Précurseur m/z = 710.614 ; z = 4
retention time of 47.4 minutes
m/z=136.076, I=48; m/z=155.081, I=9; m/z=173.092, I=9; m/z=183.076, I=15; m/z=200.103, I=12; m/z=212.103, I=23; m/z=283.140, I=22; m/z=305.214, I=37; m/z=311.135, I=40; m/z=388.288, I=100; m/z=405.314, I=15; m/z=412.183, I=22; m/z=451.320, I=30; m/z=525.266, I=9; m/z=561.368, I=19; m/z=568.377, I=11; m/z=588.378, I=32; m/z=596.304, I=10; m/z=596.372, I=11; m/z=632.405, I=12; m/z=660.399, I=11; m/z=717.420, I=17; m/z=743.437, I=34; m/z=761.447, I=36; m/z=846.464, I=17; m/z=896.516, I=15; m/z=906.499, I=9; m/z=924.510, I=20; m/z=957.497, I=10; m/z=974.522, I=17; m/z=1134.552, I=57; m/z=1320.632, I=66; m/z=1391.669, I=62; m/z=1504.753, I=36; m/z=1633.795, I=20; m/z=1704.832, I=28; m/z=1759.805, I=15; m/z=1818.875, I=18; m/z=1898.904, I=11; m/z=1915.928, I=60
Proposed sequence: EAQK[TMTpro]YPNAELAWC[Carbamidomethyl]QEEHK[TMTpro]
ID confidence: 99%
Modifications: a TMTpro tag on K4, carbamidomethylation on C13 and a TMTpro tag on K18
Bonds covered: 14 of 17
Residues whose order the peaks leave open: E1-K4
Marked peaks:
immonium Y	136.076
a(2)	173.092
b(2)-H2O	183.076
internal AQ	200.103
internal PN	212.103
internal PNA	283.140
whole tag	305.214
b(3)-H2O	311.135
internal PNAE	412.183
y(1)	451.320
internal PNAEL	525.266
internal QK[TMTpro]	561.368
internal K[TMTpro]Y-CO	568.377
y(2)	588.378
internal PNAELA	596.304
internal K[TMTpro]Y	596.372
internal AQK[TMTpro]	632.405
y(3)	717.420
b(4)-H2O	743.437
b(4)	761.447
y(4)	846.464
a(5)	896.516
b(5)-H2O	906.499
b(5)	924.510
y(5)-NH3	957.497
y(5)	974.522
y(6)	1134.552
y(7)	1320.632
y(8)	1391.669
y(9)	1504.753
y(10)	1633.795
y(11)	1704.832
y(12)	1818.875
y(13)-NH3	1898.904
y(13)	1915.928

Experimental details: This one is from Rattus norvegicus. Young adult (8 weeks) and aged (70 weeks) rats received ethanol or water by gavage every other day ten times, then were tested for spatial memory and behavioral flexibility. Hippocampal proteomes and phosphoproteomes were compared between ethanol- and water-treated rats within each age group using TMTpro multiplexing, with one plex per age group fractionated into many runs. Digested with trypsin. Data were collected on Q Exactive HF.